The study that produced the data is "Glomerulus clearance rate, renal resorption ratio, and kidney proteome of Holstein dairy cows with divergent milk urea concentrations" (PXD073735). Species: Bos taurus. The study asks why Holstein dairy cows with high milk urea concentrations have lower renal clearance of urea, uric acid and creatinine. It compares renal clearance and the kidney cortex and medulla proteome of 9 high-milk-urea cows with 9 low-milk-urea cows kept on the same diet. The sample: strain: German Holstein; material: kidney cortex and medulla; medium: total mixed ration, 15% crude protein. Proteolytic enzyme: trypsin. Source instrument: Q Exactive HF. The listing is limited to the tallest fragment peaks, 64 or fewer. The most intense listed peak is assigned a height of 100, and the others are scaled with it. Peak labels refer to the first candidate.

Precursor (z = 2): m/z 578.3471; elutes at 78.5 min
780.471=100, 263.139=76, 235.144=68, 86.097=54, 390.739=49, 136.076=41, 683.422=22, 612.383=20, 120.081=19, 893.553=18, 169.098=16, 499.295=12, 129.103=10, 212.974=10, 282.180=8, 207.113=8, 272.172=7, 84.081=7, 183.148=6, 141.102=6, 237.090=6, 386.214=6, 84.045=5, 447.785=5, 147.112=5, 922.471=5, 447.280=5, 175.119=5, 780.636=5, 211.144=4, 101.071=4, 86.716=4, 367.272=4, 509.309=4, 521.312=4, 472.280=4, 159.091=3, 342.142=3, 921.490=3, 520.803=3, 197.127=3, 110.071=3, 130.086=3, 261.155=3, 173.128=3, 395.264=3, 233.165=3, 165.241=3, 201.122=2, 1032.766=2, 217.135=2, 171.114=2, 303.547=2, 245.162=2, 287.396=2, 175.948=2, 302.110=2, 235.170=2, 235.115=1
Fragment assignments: 175.119 is y1 | 272.172 is y2 | 386.214 is y3 | 499.295 is y4 | 612.383 is y5 | 683.422 is y6 | 780.471 is y7 | 390.739 is y7²⁺ | 893.553 is y8 | 447.280 is y8²⁺ | 263.139 is b2 | 235.144 is a2 | 141.102 is int PA-CO | 169.098 is int PA | 183.148 is int LP-CO | 211.144 is int LP | 282.180 is int LPA | 395.264 is int LPAI | 509.309 is int PAILN | 86.097 is Imm-L/I | 136.076 is Imm-Y | 447.785 is y8²⁺ iso1
Match: YVLPAILNPR
Est. probability: 99%
PTMs: none | Calculated mass: 1154.6812 Da | Mass error: -1.3 ppm | Explained intensity: 78% | Backbone bonds with an ion: 8 of 9 | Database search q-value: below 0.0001 | Precursor neutral mass: 1154.680 Da